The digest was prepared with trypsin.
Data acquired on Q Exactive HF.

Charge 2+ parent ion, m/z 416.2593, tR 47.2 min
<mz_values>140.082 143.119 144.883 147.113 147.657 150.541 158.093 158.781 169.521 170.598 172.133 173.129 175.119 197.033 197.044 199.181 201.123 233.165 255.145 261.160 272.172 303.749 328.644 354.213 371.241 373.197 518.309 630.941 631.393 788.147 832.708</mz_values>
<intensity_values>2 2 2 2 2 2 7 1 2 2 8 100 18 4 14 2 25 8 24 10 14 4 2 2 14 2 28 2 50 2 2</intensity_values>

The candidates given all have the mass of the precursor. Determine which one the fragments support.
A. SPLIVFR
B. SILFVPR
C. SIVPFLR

Choice B, SILFVPR.

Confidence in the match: 99%
Annotated peaks: 175.119: y1+; 272.172: y2+; 371.241: y3+; 518.309: y4+; 631.393: y5+; 201.123: b2+; 158.093: y1-NH3+; 255.145: y2-NH3+; 354.213: y3-NH3+; 173.129: a2+; 233.165: int LF-CO; 261.160: int LF